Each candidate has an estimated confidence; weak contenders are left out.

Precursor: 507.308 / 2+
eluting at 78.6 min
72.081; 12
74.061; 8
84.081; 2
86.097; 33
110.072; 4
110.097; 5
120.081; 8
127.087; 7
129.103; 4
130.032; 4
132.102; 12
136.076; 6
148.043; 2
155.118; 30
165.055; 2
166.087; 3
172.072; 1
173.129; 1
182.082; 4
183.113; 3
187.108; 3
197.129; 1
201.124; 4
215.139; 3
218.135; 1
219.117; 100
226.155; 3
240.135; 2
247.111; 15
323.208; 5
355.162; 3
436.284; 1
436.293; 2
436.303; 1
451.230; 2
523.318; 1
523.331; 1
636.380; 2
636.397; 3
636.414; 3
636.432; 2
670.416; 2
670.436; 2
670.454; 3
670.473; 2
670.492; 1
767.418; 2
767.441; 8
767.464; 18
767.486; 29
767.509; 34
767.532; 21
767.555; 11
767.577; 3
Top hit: M(ox)VPPKISLL
Reliability: fair, 70%
Alternative assignments: M(ox)VPKLLSPL (speculative, 10%); other (speculative, 20%)
Neutral mass: 1012.601 Da
Fragment ions (first sequence): 72.081 Imm-V; 84.081 Imm-K-NH3; 86.097 Imm-L/I; 132.102 y1; 173.129 int. IS-CO; 183.113 b2-CH4SO; 197.129 int. VP; 201.124 int. IS; 219.117 a2; 226.155 int. PK; 247.111 b2; 323.208 int. PPK; 436.293 int. PPKI; 670.454 y6; 767.509 y7

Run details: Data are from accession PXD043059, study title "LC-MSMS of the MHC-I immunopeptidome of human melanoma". Sample: Homo sapiens. Sample conditions: extract: MHC class I immunoprecipitated peptides. The peptides were not produced by a protease digestion step. Instrument: orbitrap.